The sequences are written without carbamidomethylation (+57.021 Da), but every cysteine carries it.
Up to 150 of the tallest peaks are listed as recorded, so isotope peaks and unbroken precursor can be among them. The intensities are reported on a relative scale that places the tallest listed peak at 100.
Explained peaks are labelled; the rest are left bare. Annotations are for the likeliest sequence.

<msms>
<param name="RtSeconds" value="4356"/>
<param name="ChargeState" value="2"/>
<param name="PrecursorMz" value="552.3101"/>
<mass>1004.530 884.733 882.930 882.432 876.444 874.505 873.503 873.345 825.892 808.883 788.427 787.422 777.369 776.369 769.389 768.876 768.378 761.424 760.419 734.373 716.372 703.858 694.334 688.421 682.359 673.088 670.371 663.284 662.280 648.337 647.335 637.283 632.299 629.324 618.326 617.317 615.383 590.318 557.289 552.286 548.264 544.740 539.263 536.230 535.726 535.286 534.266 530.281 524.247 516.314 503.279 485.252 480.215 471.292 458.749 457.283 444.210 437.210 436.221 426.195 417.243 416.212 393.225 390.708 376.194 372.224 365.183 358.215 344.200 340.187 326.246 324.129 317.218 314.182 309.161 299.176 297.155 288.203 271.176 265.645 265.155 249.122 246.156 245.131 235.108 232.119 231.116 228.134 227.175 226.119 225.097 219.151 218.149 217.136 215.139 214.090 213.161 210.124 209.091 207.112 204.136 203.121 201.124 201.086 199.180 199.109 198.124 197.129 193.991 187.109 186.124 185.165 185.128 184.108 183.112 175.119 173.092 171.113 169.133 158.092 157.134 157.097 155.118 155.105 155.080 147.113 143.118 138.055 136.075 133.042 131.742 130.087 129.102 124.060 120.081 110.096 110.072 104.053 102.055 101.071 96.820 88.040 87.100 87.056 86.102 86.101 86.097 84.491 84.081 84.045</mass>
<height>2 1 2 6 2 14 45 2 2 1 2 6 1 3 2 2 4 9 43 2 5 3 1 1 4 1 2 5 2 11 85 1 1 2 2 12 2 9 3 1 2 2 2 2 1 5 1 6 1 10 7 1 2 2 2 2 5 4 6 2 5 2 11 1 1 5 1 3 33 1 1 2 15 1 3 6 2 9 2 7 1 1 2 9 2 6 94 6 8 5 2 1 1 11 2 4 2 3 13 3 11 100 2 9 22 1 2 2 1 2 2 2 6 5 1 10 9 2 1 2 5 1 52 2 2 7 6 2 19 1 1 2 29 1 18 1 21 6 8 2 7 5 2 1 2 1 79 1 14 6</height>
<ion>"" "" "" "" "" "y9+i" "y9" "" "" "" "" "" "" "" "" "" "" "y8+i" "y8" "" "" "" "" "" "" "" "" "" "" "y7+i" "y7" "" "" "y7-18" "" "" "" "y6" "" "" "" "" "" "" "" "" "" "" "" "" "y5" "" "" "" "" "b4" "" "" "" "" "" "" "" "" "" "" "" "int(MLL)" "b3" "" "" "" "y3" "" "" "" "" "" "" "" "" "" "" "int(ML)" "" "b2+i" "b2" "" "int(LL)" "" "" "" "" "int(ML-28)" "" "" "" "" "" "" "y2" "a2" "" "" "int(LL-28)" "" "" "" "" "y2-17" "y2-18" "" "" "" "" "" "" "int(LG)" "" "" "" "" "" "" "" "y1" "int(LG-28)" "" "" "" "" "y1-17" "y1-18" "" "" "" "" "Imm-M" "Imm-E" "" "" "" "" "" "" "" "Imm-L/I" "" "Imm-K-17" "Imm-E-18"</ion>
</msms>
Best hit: VMLLGSGELGK
How sure: 99%
Elemental formula: C48H86N12O15S | Precursor mass error: +0.0 ppm | Explained intensity: 61% | Bond coverage: 8 of 10 | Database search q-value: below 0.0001 | From protein: Formate-dependent phosphoribosylglycinamide formyltransferase (purT, Q8XCJ9) | Protein's organism: Escherichia coli | Observed mass: 1102.606 Da
Likely co-fragmented peptide: NKAELDEYREELVSHFAR, charge 4, m/z 552.28; its peaks: 175.119 = y1; 246.156 = y2; 314.182 = b3; 393.225 = y3; 530.281 = y4; 617.317 = y5

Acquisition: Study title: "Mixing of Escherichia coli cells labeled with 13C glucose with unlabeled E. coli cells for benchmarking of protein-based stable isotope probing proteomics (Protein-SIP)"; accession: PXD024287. Derived from Escherichia coli. Recorded for this sample: strain: K-12; material: cell pellet; medium: M9 minimal medium with glucose. Peptides were generated by digestion with trypsin. Fragmentation by HCD; spectra measured on Q Exactive Plus.